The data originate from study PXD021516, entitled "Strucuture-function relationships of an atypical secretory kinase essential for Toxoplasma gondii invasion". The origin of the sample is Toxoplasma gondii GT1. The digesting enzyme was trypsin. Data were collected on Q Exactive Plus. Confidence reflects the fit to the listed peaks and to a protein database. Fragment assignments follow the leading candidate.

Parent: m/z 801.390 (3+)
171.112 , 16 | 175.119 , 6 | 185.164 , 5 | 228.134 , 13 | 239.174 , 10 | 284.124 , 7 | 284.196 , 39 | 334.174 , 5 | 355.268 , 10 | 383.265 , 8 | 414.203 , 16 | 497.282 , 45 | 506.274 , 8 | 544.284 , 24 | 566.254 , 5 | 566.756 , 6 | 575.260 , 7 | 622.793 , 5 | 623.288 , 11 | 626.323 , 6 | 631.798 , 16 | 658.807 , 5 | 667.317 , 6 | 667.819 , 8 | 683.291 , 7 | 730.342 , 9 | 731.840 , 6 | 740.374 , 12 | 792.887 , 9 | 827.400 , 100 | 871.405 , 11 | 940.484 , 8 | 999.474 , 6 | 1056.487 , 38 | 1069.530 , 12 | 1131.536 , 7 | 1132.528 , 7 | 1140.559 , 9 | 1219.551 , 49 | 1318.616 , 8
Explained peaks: 175.119 (y1); 228.134 (internal NL); 284.124 (internal PGE); 414.203 (y9^2+); 544.284 (y6); 566.254 (b12-H2O^2+); 566.756 (b12-H2O^2+ isotope); 575.260 (b12^2+); 622.793 (b13-H2O^2+); 623.288 (b13-NH3^2+); 631.798 (b13^2+); 658.807 (b14-NH3^2+); 667.317 (b14^2+); 667.819 (b14^2+ isotope); 683.291 (b7); 730.342 (y8); 731.840 (b15^2+); 827.400 (y9); 940.484 (y10); 1069.530 (y11); 1140.559 (y12)
Candidate: QGHSMAAGPPTNLAEIPGEPAGSGR - 0.90
Modifications: none; Theoretical neutral mass: 2401.1445 Da; Intensity explained: 49%; Cleavages seen: 9 of 24; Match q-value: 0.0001; Species: Toxoplasma gondii; Residues the ladder does not order: Q1-A7, G8-N12, G18-E19, P20-G24